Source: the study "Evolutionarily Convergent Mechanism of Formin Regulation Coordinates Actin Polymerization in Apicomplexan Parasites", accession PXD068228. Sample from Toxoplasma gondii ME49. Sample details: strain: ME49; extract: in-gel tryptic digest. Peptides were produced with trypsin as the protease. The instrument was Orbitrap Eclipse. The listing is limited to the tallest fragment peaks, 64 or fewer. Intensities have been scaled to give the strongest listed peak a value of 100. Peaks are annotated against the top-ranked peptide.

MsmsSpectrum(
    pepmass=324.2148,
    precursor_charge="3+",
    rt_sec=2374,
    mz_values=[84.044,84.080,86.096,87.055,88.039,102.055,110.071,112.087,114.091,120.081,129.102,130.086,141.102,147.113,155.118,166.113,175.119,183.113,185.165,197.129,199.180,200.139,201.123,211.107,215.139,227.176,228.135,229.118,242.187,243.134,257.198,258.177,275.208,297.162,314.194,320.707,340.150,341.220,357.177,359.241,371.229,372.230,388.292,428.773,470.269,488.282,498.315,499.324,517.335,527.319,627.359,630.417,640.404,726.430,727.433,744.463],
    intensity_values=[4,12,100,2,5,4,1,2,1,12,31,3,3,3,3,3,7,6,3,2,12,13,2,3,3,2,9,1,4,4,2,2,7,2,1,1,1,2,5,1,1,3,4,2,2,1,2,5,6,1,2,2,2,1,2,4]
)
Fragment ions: [(86.096, "Imm-L/I"), (129.102, "y1-H2O"), (200.139, "int(IN-CO)"), (84.080, "Imm-K-NH3"), (199.180, "a2"), (228.135, "int(IN)"), (275.208, "y2"), (517.335, "y4"), (499.324, "y4-H2O"), (357.177, "int(NIE)"), (84.044, "Imm-E-H2O"), (242.187, "int(LK)"), (243.134, "int(IE)"), (388.292, "y3"), (744.463, "y6"), (102.055, "Imm-E"), (215.139, "int(IE-CO)"), (147.113, "y1"), (130.086, "y1-NH3"), (227.176, "b2"), (87.055, "Imm-N"), (257.198, "y2-H2O"), (630.417, "y5"), (727.433, "y6-NH3"), (341.220, "b3"), (371.229, "int(ELK)")]
Candidates, best first: {"LINIELKK": "confident, 99%"}
PTMs: none | Elemental formula: C45H83N11O12 | Monoisotopic mass: 969.6223 Da | Precursor mass error: +0.3 ppm | Share of listed intensity explained: 76% | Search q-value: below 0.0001 | Neutral mass: 969.623 Da | Stretches of unproven order: none